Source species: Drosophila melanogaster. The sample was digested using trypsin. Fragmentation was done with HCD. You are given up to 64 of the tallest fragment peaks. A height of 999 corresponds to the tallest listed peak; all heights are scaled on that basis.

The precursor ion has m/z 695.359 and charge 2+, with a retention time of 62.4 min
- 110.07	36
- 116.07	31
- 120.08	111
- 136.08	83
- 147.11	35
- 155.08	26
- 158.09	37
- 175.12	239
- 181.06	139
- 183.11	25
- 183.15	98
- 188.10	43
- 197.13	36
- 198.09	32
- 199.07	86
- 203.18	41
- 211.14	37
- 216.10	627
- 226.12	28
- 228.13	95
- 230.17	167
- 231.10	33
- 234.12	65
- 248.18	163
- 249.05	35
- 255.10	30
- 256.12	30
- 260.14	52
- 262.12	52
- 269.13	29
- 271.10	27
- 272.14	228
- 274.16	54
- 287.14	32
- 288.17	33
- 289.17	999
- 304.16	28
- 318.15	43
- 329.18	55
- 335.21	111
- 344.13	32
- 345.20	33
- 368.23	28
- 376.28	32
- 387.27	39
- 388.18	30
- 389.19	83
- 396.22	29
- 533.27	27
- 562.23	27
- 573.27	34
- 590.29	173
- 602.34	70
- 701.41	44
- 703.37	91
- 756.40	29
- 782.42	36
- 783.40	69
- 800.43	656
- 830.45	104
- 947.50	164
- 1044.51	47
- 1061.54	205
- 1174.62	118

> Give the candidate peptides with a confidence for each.
SQINFPIGGATER, 0.99

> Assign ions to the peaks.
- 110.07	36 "unassigned"
- 116.07	31 "unassigned"
- 120.08	111 "immonium F"
- 136.08	83 "unassigned"
- 147.11	35 "unassigned"
- 155.08	26 "unassigned"
- 158.09	37 "y1-NH3"
- 175.12	239 "y1"
- 181.06	139 "unassigned"
- 183.11	25 "unassigned"
- 183.15	98 "internal PI-CO"
- 188.10	43 "a2"
- 197.13	36 "unassigned"
- 198.09	32 "b2-H2O"
- 199.07	86 "b2-NH3"
- 203.18	41 "unassigned"
- 211.14	37 "internal PI"
- 216.10	627 "b2"
- 226.12	28 "unassigned"
- 228.13	95 "internal IN"
- 230.17	167 "unassigned"
- 231.10	33 "internal TE"
- 234.12	65 "internal NF-CO"
- 248.18	163 "unassigned"
- 249.05	35 "unassigned"
- 255.10	30 "unassigned"
- 256.12	30 "unassigned"
- 260.14	52 "unassigned"
- 262.12	52 "internal NF"
- 269.13	29 "unassigned"
- 271.10	27 "unassigned"
- 272.14	228 "unassigned"
- 274.16	54 "unassigned"
- 287.14	32 "y2-NH3"
- 288.17	33 "unassigned"
- 289.17	999 "unassigned"
- 304.16	28 "y2"
- 318.15	43 "unassigned"
- 329.18	55 "b3"
- 335.21	111 "unassigned"
- 344.13	32 "unassigned"
- 345.20	33 "unassigned"
- 368.23	28 "unassigned"
- 376.28	32 "unassigned"
- 387.27	39 "unassigned"
- 388.18	30 "y3-NH3"
- 389.19	83 "unassigned"
- 396.22	29 "internal PIGGA"
- 533.27	27 "y5"
- 562.23	27 "unassigned"
- 573.27	34 "b5-NH3"
- 590.29	173 "b5"
- 602.34	70 "unassigned"
- 701.41	44 "unassigned"
- 703.37	91 "y7"
- 756.40	29 "unassigned"
- 782.42	36 "b7-H2O"
- 783.40	69 "b7-NH3"
- 800.43	656 "b7"
- 830.45	104 "unassigned"
- 947.50	164 "y9"
- 1044.51	47 "y10-NH3"
- 1061.54	205 "y10"
- 1174.62	118 "y11"